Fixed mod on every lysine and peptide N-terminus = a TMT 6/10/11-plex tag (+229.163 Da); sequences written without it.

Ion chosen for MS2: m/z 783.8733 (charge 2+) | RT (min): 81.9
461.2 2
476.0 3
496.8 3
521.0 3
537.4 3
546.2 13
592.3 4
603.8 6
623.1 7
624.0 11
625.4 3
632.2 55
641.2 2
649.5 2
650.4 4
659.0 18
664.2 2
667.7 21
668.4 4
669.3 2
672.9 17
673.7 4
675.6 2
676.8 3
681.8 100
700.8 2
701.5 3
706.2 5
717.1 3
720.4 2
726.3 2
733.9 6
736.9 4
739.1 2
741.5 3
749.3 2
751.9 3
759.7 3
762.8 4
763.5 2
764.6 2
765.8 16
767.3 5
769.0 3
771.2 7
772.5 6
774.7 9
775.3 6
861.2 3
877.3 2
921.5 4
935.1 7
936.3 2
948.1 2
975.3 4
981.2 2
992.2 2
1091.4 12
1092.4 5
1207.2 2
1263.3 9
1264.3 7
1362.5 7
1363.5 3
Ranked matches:
1) QYANDNGVDGVW (confidence 0.99)
PTMs: only the fixed ones | Monoisotopic mass: 1565.7313 Da | Error: +0.5 ppm | Matched intensity: 29% | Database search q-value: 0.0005 | Protein: Immunoglobulin G-binding protein G (spg, P06654) | Residues: 328-339 | Protein's organism: Streptococcus sp. | Observed mass: 1565.732 Da | Order not fixed by the main ion series: Q1-Y2, D5-N6, D9-G10
Annotated peaks: y4 476.0; y6 +GV 632.2; y8 +DN 861.2; b2 +QY 521.0; b3 +A 592.3; b4 +N 706.2; b6 +DN 935.1; b7 +G 992.2; b8 +V 1091.4; b10 +DG 1263.3; b11 +V 1362.5; precursor-H2O++ 774.7; b6 isotope 936.3; b8 isotope 1092.4; b10 isotope 1264.3; b11 isotope 1363.5

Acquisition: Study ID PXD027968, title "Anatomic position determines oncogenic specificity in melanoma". Origin (species): Homo sapiens. Recorded for this sample: strain: WM3918; material: melanoma cells; genotype: CRKL overexpression; extract: anti-V5 immunoprecipitation; multiplexed groups: V5-tagged CRKL bait (6 replicates) and untagged CRKL control (5 replicates). Enzyme used for proteolysis: trypsin. Instrument used: Orbitrap Fusion Lumos. Fragmentation used: CID. The fragment scans are low resolution (about ±0.5 m/z).